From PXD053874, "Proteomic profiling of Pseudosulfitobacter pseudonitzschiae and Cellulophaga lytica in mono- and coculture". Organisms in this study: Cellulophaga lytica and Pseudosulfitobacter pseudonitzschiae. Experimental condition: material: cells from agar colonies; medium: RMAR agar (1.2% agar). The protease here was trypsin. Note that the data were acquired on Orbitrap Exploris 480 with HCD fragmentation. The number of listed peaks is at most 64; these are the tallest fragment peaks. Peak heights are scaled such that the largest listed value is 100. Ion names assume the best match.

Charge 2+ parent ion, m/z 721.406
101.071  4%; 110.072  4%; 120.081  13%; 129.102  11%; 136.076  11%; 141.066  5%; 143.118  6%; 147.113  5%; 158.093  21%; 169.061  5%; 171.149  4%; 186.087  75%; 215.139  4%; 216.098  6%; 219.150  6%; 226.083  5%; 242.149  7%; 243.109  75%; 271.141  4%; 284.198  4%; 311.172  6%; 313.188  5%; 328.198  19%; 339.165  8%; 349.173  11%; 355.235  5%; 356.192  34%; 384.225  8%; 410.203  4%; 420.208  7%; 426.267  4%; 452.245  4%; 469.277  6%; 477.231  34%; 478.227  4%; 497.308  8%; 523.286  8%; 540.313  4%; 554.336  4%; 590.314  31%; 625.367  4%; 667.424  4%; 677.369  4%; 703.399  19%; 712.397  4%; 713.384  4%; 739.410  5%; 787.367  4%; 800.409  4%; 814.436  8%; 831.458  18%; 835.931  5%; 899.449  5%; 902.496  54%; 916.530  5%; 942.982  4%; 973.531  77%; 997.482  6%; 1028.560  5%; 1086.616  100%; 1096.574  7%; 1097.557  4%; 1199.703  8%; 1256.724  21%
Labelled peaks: 101.071 imm(Q); 129.102 y1-H2O; 147.113 y1; 158.093 a2; 169.061 b2-NH3; 186.087 b2; 216.098 GAS internal; 226.083 b3-NH3; 242.149 QI internal; 243.109 b3; 271.141 AAQ internal; 284.198 GIL internal; 313.188 AQI internal; 328.198 a4; 339.165 b4-NH3; 349.173 y3; 355.235 QII internal; 356.192 b4; 384.225 LAAQ internal; 420.208 y4; 469.277 b5; 477.231 y5; 523.286 b6-NH3; 540.313 b6; 590.314 y6; 703.399 y7; 712.397 precursor-H2O(2+); 739.410 b8; 814.436 y8-NH3; 831.458 y8; 902.496 y9; 973.531 y10; 1086.616 y11; 1199.703 y12; 1256.724 y13
Matches:
1) NAGILAAQIIGASDK (confidence 0.99)
PTMs: none
Matched intensity: 83%
Bond coverage: 12 of 14
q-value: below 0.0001
Observed mass: 1440.797 Da
Order not shown by the fragments: N1-A2, S13-D14